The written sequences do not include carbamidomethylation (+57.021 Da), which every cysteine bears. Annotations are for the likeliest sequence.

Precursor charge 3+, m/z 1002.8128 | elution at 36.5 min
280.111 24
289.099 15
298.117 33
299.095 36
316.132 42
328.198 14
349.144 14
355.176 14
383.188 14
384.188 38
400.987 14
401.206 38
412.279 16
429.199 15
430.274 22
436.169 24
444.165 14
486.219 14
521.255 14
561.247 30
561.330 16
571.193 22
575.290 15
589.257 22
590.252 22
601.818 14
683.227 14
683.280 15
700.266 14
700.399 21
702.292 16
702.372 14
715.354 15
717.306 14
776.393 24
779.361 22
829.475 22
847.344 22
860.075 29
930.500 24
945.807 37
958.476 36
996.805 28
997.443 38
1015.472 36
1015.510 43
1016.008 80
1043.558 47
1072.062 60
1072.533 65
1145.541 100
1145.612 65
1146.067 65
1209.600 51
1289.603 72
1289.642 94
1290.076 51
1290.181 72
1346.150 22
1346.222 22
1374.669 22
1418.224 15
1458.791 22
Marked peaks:
298.117 b4-H2O
299.095 b4-NH3
430.274 y4
700.266 b7-NH3
700.399 y6
717.306 b7
847.344 b8-NH3
930.500 y8
958.476 y17++
996.805 p-H2O+++
1015.510 y18++
1016.008 y18++ iso1
1209.600 y21++
1289.603 y22++
1346.150 y23++
1374.669 y24++
Sequence: GNSGICQFINEAEEQASQLTENRPSVK (prob. 90%)
Modified residues: only the fixed ones; Theoretical neutral mass: 3005.4149 Da; Share of listed intensity explained: 27%; Cleavages seen: 10 of 26; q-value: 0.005; Observed mass: 3005.417 Da

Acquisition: The origin of the sample is Opisthorchis viverrini. The study characterises the proteome of the larger extracellular vesicles (microvesicles pelleting at 15,000 g) released by the liver fluke Opisthorchis viverrini. Vesicles were split into surface-exposed peptides, luminal cargo and membrane-associated proteins, and each fraction was analysed by LC-MS/MS. Recorded for this sample: material: extracellular vesicles pelleting at 15,000 g (microvesicles); extract: EV cargo (luminal) proteins. Proteins were digested with trypsin. These spectra were measured on TripleTOF 6600.